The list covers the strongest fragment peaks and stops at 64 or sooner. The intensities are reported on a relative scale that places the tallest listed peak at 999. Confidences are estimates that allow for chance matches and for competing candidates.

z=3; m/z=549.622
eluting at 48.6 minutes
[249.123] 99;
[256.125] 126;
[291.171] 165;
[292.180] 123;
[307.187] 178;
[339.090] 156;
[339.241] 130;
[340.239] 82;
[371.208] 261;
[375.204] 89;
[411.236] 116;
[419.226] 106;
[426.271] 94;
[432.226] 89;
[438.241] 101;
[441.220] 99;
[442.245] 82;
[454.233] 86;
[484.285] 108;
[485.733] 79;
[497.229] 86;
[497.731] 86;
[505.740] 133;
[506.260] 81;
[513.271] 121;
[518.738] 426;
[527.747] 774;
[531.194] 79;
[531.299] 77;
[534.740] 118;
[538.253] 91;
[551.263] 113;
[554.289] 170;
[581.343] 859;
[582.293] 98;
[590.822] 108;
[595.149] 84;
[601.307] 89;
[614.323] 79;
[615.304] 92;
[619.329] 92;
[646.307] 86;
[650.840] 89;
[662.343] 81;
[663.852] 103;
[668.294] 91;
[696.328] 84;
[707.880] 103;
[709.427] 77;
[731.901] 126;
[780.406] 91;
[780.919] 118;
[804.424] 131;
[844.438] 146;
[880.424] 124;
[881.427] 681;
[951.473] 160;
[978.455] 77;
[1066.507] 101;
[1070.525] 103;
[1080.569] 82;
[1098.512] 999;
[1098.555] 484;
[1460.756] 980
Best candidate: SVFSKPASFDPIKSH (confident)
Mods: none
Formula: C76H115N19O22
Calculated monoisotopic mass: 1645.8464 Da
Backbone bonds with an ion: 7 of 14
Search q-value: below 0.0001
From protein: Uncharacterized protein (SAMN05444388_10860, A0A1M5R951)
Protein positions: 493-507
Taxon: Flavobacterium johnsoniae
Annotated peaks:
ion	m/z
y3	371.21
y4	484.29
y5	581.34
y5^2+	291.17
y10	1098.56
y13	1460.76
y14^2+	780.41
b8	804.42
b10	1066.51
b11^2+	582.29
y10-18	1080.57
b5-18	531.30
internal-PIK	339.24
internal-PIKS	426.27

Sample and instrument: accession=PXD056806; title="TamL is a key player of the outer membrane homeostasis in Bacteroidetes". The sample comes from Flavobacterium johnsoniae. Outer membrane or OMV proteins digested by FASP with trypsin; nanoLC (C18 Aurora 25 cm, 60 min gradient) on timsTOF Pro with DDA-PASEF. Experimental condition: medium: CYE medium. Proteins were digested with trypsin. Measured on timsTOF Pro.